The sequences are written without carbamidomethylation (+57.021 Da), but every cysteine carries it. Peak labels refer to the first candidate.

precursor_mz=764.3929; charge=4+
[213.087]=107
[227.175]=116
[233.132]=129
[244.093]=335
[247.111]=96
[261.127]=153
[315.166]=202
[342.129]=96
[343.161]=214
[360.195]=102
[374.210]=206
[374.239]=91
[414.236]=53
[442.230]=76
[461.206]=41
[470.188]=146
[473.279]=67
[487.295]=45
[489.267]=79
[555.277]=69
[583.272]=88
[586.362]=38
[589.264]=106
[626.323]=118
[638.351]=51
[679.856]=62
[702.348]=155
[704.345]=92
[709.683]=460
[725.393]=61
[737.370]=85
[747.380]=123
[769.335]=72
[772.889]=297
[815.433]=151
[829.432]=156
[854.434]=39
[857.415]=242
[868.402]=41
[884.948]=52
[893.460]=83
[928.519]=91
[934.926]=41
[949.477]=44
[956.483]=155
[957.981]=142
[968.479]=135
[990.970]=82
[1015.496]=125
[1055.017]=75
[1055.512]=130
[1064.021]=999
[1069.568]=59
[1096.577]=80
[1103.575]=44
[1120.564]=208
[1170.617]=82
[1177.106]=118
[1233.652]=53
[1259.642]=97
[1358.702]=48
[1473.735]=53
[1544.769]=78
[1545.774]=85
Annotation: 213.087 -> int. PD, 227.175 -> int. IL, 233.132 -> int. M(ox)I-CO, 244.093 -> b3+, 247.111 -> int. VM(ox), 261.127 -> int. M(ox)I, 315.166 -> a4+, 342.129 -> int. PDE, 343.161 -> b4+, 360.195 -> int. VM(ox)I, 374.210 -> int. M(ox)IL, 374.239 -> y3+, 414.236 -> a5+, 442.230 -> b5+, 461.206 -> int. DVVM(ox), 470.188 -> int. PDEQ, 473.279 -> int. VM(ox)IL, 487.295 -> int. M(ox)ILL, 489.267 -> y4+, 583.272 -> int. PDEQI, 589.264 -> b6+, 626.323 -> y5+, 638.351 -> b7-CH4SO+, 679.856 -> y11++, 702.348 -> b7+, 709.683 -> y18+++, 725.393 -> y6+, 737.370 -> y12++, 747.380 -> y19+++, 772.889 -> y13++, 815.433 -> b8+, 829.432 -> y14++, 854.434 -> y7+, 884.948 -> y15-NH3++, 893.460 -> y15++, 928.519 -> b9+, 957.981 -> y16++, 968.479 -> y8+, 1015.496 -> y17++, 1055.017 -> y18-H2O++, 1055.512 -> y18-NH3++, 1064.021 -> y18++, 1096.577 -> y9+, 1120.564 -> y19++, 1177.106 -> y20++, 1233.652 -> y21++, 1259.642 -> y10+, 1358.702 -> y11+, 1473.735 -> y12+, 1544.769 -> y13+, 1545.774 -> y13+ iso1
Shortlist:
1) GADVVM(ox)ILLPDEQIADVYKNEVHDNIK (99%)
Modified residues: oxidation on M6
Molecular formula: C134H216N34O45S
Mass error: +1.5 ppm
Intensity explained: 87%
Backbone bonds with an ion: 22 of 26
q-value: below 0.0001
Taxon: Cupriavidus necator
Neutral mass: 3053.542 Da
Residues whose order the peaks leave open: G1-D3, N25-K27
Likely co-fragmented peptide: GDSVTLVGFGSFSAGK, charge 2, m/z 764.88; its peaks: 857.415 -> y9+, 956.483 -> y10+, 1069.568 -> y11+, 1170.617 -> y12+

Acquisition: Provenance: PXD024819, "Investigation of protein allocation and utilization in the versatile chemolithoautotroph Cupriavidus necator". Biological source: Cupriavidus necator H16. The sample: strain: H16 (DSM 428); genome: GCA_000009285.2; material: whole cells; setting: chemostat steady state; medium: minimal medium, ammonium limitation (fructose carbon source); dilution rate: 0.20 per hour. The peptides come from proteins digested with trypsin. MS instrument: Q Exactive HF | fragmentation: HCD.